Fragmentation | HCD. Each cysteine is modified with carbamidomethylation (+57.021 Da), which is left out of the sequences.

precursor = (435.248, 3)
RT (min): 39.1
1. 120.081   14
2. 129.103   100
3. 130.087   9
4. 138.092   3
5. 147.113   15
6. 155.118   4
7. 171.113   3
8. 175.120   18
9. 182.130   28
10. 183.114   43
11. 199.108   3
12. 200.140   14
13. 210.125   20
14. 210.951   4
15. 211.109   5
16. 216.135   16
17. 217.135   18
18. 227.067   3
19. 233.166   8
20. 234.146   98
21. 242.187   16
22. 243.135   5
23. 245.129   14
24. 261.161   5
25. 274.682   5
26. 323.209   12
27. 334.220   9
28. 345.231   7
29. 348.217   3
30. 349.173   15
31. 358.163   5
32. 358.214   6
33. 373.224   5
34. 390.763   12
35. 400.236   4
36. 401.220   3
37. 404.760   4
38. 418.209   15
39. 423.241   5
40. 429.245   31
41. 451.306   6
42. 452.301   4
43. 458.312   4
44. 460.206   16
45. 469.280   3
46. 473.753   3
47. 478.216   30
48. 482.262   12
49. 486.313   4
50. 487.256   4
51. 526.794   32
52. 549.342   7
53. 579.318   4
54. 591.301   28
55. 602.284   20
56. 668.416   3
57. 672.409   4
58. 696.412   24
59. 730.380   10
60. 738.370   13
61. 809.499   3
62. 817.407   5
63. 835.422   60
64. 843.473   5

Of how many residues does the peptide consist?
Residues: 11.

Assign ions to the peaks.
y1+	147.11
y2+	234.15
y3+	349.17
y4+	478.22
y5+	591.30
y6+	738.37
y7+	835.42
y8++	482.26
b10++	579.32
y1-H2O+	129.10
y1-NH3+	130.09
y2-H2O+	216.14
y4-H2O+	460.21
y7-H2O+	817.41
y8-NH3++	473.75
b2-H2O+	210.13
b2-NH3+	211.11
b3-H2O+	323.21
b4-H2O+	451.31
b5-NH3+	549.34
b5-H2O++	274.68
b6-NH3+	696.41
b6-H2O++	348.22
b7-NH3+	809.50
b7-H2O++	404.76
b8-H2O++	469.28
b9-H2O++	526.79
a2+	200.14
precursor-H2O+++	429.25
int PF-CO	217.14
int FL-CO	233.17
int LK	242.19
int LE	243.14
int PF	245.13
int FL	261.16
int LED	358.16
int PFL	358.21
int KPF	373.22
int LKPF	486.31
int PFLE	487.26
int PFLED	602.28
imm(F)	120.08

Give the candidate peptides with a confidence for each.
QVLKPFLEDSK (0.99)